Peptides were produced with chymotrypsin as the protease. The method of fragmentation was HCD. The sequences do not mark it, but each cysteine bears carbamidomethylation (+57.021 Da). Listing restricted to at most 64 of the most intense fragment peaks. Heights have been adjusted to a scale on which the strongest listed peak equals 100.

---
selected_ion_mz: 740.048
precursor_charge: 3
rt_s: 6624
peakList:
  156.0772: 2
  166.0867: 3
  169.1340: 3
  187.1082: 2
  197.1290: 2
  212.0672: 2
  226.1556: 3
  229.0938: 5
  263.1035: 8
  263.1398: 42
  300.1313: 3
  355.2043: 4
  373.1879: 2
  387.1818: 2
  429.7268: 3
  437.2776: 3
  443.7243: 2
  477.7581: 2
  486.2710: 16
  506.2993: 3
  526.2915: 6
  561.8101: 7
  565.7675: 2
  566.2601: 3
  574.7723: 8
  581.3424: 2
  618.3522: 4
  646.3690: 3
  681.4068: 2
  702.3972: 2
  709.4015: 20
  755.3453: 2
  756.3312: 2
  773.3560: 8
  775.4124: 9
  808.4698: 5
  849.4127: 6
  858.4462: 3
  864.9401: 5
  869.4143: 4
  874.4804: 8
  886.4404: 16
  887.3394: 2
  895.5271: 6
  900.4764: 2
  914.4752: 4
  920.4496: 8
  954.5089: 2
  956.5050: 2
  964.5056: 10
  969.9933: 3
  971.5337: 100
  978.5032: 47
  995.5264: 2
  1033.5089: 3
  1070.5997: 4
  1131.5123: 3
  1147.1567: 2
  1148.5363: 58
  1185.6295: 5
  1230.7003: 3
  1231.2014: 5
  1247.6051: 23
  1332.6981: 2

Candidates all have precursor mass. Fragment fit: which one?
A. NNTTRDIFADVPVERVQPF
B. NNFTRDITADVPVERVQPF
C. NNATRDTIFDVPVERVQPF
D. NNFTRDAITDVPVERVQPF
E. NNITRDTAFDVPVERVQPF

NNATRDTIFDVPVERVQPF, listed as C. b and y ions matched in the spectrum: 18 for A, 18 for B, 24 for C, 18 for D and 21 for E.

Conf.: confident
Annotation:
ion	m/z
y1	166.0867
int. VP-CO	169.1340
int. VP	197.1290
b2-NH3	212.0672
b2	229.0938
int. FD	263.1035
y2	263.1398
b3	300.1313
y3-H2O	373.1879
b7++	387.1818
b8++	443.7243
y8-NH3++	477.7581
y8++	486.2710
b10-H2O++	565.7675
b10-NH3++	566.2601
b10++	574.7723
int. PVERV	581.3424
y5	646.3690
int. PVERVQ	709.4015
b7-H2O	755.3453
b7-NH3	756.3312
b7	773.3560
y6	775.4124
a8	858.4462
b15++	864.9401
b8-NH3	869.4143
y7	874.4804
b8	886.4404
y15-H2O++	900.4764
b16++	914.4752
y8-NH3	954.5089
b17-NH3++	969.9933
y8	971.5337
b17++	978.5032
y17++	995.5264
b9	1033.5089
y9	1070.5997
b10-NH3	1131.5123
b10	1148.5363
y10	1185.6295
b11	1247.6051
y11	1332.6981